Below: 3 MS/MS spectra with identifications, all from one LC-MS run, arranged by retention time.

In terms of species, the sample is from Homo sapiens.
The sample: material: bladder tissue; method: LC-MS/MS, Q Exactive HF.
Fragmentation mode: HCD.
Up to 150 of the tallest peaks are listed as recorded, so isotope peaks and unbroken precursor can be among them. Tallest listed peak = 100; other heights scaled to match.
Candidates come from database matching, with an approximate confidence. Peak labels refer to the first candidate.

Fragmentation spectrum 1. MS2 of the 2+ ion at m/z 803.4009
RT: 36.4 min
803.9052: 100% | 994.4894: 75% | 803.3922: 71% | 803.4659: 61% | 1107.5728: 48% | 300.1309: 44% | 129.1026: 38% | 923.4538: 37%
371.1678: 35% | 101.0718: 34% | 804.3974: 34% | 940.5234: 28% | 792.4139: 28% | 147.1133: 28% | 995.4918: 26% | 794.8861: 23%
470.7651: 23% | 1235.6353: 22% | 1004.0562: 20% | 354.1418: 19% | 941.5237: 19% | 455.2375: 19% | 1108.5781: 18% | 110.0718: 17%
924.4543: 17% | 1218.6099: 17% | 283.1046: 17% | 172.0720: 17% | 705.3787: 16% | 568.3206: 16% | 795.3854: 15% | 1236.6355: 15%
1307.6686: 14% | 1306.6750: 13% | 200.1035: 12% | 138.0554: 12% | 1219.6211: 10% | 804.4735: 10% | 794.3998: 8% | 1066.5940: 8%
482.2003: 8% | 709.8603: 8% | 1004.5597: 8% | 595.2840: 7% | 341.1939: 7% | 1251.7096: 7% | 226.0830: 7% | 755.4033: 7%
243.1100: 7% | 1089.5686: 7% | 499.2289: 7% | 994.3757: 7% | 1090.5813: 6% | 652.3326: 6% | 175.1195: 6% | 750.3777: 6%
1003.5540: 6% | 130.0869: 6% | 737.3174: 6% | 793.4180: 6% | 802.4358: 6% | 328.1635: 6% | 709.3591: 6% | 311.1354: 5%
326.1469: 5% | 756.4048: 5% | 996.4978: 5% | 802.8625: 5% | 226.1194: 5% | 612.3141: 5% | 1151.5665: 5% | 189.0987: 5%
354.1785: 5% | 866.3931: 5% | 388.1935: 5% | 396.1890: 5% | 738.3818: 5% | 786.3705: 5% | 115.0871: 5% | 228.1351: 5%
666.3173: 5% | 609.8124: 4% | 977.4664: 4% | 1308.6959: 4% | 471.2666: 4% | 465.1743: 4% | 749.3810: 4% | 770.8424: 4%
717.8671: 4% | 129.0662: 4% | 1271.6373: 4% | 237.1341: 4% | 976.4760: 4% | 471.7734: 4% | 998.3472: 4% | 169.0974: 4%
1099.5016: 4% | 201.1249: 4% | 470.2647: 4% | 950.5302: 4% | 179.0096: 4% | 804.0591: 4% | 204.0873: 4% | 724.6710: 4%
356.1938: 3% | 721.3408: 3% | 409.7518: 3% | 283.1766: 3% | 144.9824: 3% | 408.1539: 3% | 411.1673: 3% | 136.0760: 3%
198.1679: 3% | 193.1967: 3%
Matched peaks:
Q immonium: 101.0718
H immonium: 110.0718
y1-H2O: 129.1026
y1-NH3: 130.0869
y1: 147.1133
b2: 172.0720
QA internal: 200.1035
LN internal: 228.1351
NQ internal: 243.1100
b3-NH3: 283.1046
b3: 300.1309
QAQ internal: 328.1635
y3: 341.1939
b4-NH3: 354.1418
b4: 371.1678
y7-NH3 2+: 388.1935
y4: 455.2375
b5-NH3: 482.2003
b5: 499.2289
y5: 568.3206
b6-NH3: 595.2840
y11-NH3 2+: 609.8124
b6: 612.3141
b7-NH3: 666.3173
y6: 705.3787
y13-NH3 2+: 709.3591
y13-NH3 2+ isotope: 709.8603
y13 2+: 717.8671
b14-H2O 2+: 721.3408
y7: 792.4139
y7 isotope: 793.4180
prec-H2O 2+: 794.3998
prec-NH3 2+: 794.8861
prec-NH3 2+ isotope: 795.3854
y8: 923.4538
y8 isotope: 924.4543
y9-H2O: 976.4760
y9-NH3: 977.4664
y9: 994.4894
y9 isotope: 995.4918
y9 2nd isotope: 996.4978
y10-H2O: 1089.5686
y10-H2O isotope: 1090.5813
y10: 1107.5728
y10 isotope: 1108.5781
b11: 1151.5665
y11-NH3: 1218.6099
y11-NH3 isotope: 1219.6211
y11: 1235.6353
y11 isotope: 1236.6355
y12: 1306.6750
y12 isotope: 1307.6686
Plausible peptides: {"GNQAQLAMSHLNGHK": 0.99}
Modified residues: none; Elemental formula: C66H108N24O21S; Precursor error: +1.9 ppm; Share of listed intensity explained: 57%; Residues the ladder does not order: G1-N2, G13-H14

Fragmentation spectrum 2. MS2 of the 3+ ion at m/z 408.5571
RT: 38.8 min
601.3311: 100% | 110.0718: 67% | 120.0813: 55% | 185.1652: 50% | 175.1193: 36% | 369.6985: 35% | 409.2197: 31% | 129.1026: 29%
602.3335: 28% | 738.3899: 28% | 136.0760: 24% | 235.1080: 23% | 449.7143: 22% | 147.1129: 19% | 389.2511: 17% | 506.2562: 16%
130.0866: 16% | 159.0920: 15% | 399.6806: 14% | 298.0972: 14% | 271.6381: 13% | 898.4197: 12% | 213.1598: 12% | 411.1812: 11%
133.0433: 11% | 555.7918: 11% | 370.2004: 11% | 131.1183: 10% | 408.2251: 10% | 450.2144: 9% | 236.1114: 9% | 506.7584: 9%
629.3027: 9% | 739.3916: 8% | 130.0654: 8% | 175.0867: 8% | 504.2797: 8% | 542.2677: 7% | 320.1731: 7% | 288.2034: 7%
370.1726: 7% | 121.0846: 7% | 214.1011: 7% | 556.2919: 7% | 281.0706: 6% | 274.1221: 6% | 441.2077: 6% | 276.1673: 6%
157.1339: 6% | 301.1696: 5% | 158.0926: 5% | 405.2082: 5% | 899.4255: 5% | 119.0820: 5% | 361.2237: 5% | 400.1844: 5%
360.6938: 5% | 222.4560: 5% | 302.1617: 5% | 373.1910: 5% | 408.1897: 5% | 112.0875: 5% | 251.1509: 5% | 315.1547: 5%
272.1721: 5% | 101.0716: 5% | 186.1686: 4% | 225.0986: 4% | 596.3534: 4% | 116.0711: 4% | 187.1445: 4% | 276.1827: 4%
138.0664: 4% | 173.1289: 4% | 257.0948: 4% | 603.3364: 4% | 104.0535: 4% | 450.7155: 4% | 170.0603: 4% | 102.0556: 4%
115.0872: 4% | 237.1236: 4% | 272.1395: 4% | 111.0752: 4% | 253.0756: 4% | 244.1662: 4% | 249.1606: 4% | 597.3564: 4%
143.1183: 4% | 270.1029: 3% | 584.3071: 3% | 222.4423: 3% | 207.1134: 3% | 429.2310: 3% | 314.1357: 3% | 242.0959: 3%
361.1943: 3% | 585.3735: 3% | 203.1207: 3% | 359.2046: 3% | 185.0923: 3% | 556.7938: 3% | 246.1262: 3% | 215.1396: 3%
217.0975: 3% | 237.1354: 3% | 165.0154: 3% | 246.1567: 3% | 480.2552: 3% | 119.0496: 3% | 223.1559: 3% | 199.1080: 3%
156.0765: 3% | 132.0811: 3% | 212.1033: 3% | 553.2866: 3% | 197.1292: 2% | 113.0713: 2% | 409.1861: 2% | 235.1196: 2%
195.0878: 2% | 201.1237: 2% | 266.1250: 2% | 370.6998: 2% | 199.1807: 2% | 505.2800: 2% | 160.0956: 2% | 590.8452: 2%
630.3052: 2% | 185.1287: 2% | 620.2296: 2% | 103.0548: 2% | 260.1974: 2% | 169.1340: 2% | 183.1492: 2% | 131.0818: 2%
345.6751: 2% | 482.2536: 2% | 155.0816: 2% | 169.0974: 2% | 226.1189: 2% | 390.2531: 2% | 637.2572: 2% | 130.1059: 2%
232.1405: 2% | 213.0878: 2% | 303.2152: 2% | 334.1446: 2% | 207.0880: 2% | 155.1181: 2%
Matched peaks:
H immonium: 110.0718
H immonium isotope: 111.0752
R-NH3 immonium: 112.0875
C(cam) immonium: 133.0433
y1-NH3: 158.0926
y1: 175.1193
PD-CO internal: 185.0923
a2: 185.1652
a2 isotope: 186.1686
TI-CO internal: 187.1445
TI-H2O internal: 197.1292
PD internal: 213.0878
b2: 213.1598
TI internal: 215.1396
HP internal: 235.1196
LC[+57.0215]-CO internal: 246.1262
C[+57.0215]H-CO internal: 270.1029
LC[+57.0215] internal: 274.1221
y2: 288.2034
C[+57.0215]H internal: 298.0972
y5 2+: 301.1696
PDT internal: 314.1357
b6 2+: 360.6938
b6 2+ isotope: 361.1943
y6 2+: 369.6985
y6 2+ isotope: 370.2004
y6 2+ 2nd isotope: 370.6998
VLC[+57.0215] internal: 373.1910
y3: 389.2511
y3 isotope: 390.2531
LC[+57.0215]H internal: 411.1812
y7 2+: 449.7143
y7 2+ isotope: 450.2144
y7 2+ 2nd isotope: 450.7155
y4: 504.2797
y4 isotope: 505.2800
y8 2+: 506.2562
y8 2+ isotope: 506.7584
y9 2+: 555.7918
y9 2+ isotope: 556.2919
y9 2+ 2nd isotope: 556.7938
y5-NH3: 584.3071
y5: 601.3311
y5 isotope: 602.3335
y5 2nd isotope: 603.3364
y6: 738.3899
y6 isotope: 739.3916
y7: 898.4197
y7 isotope: 899.4255
Plausible peptides: {"IVLC[+57.0215]HPDTIR": 0.99}
Modified residues: carbamidomethylation on C4; Elemental formula: C53H90N16O15S; Precursor error: +0.2 ppm; Share of listed intensity explained: 52%; Residues the ladder does not order: none

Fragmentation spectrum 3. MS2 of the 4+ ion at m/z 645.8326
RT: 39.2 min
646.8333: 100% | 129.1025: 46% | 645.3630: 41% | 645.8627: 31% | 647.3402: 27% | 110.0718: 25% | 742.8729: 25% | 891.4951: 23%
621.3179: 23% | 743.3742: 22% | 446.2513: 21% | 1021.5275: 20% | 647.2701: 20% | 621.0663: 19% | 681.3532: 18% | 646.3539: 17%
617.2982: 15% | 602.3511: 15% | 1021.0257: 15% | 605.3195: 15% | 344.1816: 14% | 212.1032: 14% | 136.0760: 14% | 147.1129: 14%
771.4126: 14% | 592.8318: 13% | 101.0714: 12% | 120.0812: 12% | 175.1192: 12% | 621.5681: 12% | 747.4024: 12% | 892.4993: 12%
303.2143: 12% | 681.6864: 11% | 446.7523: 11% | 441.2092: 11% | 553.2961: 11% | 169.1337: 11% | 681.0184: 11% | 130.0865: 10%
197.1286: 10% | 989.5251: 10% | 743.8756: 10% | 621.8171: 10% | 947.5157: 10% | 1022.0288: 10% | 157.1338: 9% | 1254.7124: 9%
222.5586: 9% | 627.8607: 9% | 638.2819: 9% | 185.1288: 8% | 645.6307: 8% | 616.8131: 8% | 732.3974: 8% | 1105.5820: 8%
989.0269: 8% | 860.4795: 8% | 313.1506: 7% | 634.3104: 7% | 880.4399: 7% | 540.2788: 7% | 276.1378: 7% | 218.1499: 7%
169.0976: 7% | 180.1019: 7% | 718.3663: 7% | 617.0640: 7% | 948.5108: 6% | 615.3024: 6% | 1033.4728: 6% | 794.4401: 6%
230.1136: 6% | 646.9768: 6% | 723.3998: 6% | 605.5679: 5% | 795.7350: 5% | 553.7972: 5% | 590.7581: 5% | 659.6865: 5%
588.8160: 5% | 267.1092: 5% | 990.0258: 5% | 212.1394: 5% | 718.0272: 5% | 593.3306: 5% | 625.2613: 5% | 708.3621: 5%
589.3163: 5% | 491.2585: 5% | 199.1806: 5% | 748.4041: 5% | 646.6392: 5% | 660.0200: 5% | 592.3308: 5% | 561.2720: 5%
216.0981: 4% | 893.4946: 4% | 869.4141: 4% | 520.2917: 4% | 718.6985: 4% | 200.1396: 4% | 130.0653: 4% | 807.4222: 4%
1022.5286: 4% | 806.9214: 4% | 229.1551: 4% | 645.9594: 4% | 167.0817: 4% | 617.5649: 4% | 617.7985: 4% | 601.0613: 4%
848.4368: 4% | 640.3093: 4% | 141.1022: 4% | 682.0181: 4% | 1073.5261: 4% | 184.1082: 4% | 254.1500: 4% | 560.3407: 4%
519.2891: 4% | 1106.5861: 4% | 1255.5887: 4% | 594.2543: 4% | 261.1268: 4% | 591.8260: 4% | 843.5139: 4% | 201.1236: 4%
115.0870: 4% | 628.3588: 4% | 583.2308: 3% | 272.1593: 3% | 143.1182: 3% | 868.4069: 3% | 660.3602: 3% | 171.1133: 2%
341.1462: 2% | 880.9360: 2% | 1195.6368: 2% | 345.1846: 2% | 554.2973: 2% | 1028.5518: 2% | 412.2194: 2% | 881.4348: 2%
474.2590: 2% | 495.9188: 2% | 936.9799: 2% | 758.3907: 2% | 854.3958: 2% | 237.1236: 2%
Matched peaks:
Q immonium: 101.0714
H immonium: 110.0718
y1-H2O: 129.1025
y1-NH3: 130.0865
Y immonium: 136.0760
y1: 147.1129
a2: 169.1337
b2: 197.1286
y2-H2O: 200.1396
y2-NH3: 201.1236
y2: 218.1499
y5-NH3 2+: 272.1593
PNT internal: 313.1506
b4: 412.2194
PNTQ internal: 441.2092
y8 2+: 446.2513
y8 2+ isotope: 446.7523
b5: 540.2788
y5: 560.3407
PTEEH internal: 594.2543
y22 4+: 621.0663
y22 4+ isotope: 621.3179
y22 4+ 2nd isotope: 621.5681
y22 4+ 3rd isotope: 621.8171
y18 3+: 681.0184
y18 3+ isotope: 681.3532
y18 3+ 2nd isotope: 681.6864
y18 3+ 3rd isotope: 682.0181
b7: 708.3621
y6: 723.3998
y13 2+: 742.8729
y13 2+ isotope: 743.3742
y13 2+ 2nd isotope: 743.8756
y7: 794.4401
y14 2+: 806.9214
y14 2+ isotope: 807.4222
y15-CH4SO 2+: 848.4368
y15 2+: 880.4399
y15 2+ isotope: 880.9360
y15 2+ 2nd isotope: 881.4348
y8: 891.4951
y8 isotope: 892.4993
y8 2nd isotope: 893.4946
y16 2+: 936.9799
y18-CH4SO 2+: 989.0269
y18-CH4SO 2+ isotope: 989.5251
y18-CH4SO 2+ 2nd isotope: 990.0258
y18 2+: 1021.0257
y18 2+ isotope: 1021.5275
y18 2+ 2nd isotope: 1022.0288
y18 2+ 3rd isotope: 1022.5286
y9: 1028.5518
Plausible peptides: {"VPNTQPAIM[+15.9949]KPTEEHPAYTQIAK": 0.99}
Modified residues: oxidation on M9; Elemental formula: C114H182N30O36S; Precursor error: -1.6 ppm; Share of listed intensity explained: 41%; Residues the ladder does not order: N3-T4, P6-A7, P11-E14, T19-I21